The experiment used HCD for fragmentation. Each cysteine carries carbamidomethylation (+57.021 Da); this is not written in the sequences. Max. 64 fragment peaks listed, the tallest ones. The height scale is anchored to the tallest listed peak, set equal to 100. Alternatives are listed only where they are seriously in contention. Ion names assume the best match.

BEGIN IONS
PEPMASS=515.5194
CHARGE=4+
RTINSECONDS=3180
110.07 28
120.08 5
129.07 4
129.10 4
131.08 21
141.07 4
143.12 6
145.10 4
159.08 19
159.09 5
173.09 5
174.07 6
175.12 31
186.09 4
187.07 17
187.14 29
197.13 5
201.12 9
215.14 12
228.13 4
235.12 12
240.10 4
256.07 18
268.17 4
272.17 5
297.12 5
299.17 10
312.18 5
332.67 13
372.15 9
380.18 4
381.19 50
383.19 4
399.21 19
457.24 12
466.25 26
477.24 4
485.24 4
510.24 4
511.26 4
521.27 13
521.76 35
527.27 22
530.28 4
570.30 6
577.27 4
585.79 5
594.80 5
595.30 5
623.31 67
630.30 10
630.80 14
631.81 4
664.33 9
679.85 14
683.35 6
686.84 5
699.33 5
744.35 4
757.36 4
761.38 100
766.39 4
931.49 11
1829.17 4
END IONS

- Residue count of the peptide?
  19 residues.

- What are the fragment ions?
  175.12  y1
312.18  y2
399.21  y3
527.27  y4
664.33  y5
332.67  y5++
761.38  y6
381.19  y6++
931.49  y8
466.25  y8++
530.28  y9++
594.80  y10++
623.31  y11++
679.85  y12++
129.07  b2
510.24  y4-NH3
744.35  y6-NH3
457.24  y8-H2O++
521.27  y9-H2O++
521.76  y9-NH3++
585.79  y10-H2O++
683.35  b7-H2O
511.26  precursor-NH3++++
145.10  AT-CO internal
159.08  GE-CO internal
173.09  AT internal
186.09  QG internal
187.07  GE internal
187.14  TL-CO internal
197.13  TL-H2O internal
215.14  TL internal
235.12  PH internal
268.17  GLP internal
299.17  QGL internal
372.15  GEQG internal
110.07  imm H
159.09  imm W
595.30  y10++ isotope

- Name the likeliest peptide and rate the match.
    AGWTLATLGEQGLPHQSHR (almost certain)

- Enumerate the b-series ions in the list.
  b2.

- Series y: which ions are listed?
  y1, y2, y3, y4, y5, y6, y8, y9, y10, y11 and y12.

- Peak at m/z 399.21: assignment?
  The ion observed at m/z 399.21 is y3. It represents the last 3 residues (SHR), charge 1+.